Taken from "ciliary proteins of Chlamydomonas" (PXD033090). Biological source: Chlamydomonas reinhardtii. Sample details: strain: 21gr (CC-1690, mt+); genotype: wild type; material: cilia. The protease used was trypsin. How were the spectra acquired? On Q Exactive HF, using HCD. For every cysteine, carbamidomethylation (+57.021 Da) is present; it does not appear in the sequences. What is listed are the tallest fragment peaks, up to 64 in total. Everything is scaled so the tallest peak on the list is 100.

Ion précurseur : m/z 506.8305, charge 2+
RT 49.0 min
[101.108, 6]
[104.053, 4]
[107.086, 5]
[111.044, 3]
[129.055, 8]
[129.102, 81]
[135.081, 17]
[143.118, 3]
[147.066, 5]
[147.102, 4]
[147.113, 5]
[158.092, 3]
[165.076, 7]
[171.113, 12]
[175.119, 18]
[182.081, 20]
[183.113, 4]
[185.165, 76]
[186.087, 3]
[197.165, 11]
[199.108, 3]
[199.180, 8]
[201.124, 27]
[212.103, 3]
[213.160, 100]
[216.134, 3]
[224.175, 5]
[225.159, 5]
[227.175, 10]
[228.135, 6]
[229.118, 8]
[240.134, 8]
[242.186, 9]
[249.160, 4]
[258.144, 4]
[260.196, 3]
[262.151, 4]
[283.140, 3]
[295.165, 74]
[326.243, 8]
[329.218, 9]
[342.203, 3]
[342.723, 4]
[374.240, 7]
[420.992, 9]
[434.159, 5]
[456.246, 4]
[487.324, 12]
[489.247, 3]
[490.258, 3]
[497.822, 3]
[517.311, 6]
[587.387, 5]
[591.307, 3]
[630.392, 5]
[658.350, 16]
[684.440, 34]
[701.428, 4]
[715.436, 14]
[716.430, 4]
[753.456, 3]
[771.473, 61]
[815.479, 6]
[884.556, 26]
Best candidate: KLSPSLLVR
How sure: 0.50
Lower-ranked matches: KLSPSLIVR [0.50]
Observed mass: 1011.646 Da
Annotated peaks under the best match: y1 (175.119); y5 (587.387); y6 (684.440); y6++ (342.723); y7 (771.473); y8 (884.556); b2 (242.186); b3 (329.218); y1-NH3 (158.092); y7-H2O (753.456); b2-H2O (224.175); b2-NH3 (225.159); a1 (101.108); p-H2O++ (497.822); LLV internal (326.243)